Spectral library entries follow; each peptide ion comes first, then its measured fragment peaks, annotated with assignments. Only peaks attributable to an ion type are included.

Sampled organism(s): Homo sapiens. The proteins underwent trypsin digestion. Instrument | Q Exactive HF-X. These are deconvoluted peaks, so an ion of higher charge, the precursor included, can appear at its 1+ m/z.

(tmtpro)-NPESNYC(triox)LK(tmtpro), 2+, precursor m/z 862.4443
227.103|1.1 [int(PE)],305.214|15.0 [tag ion],391.263|9.1 [a1]
419.258|55.0 [b1],428.178|1.2 [int(PESN)],434.293|1.0 [y1-NH3]
451.321|100.0 [y1],516.310|1.6 [b2],564.405|57.4 [y2]
591.241|2.0 [int(PESNY)],617.359|3.1 [a3],645.354|11.2 [b3]
704.390|1.1 [a4],715.400|1.9 [y3],732.386|4.9 [b4]
818.434|2.4 [a5],828.419|1.8 [b5-H2O],846.429|14.6 [b5]
981.497|8.0 [a6],992.465|1.6 [b6-NH3],1009.492|26.0 [b6]
Estimated confidence: 90%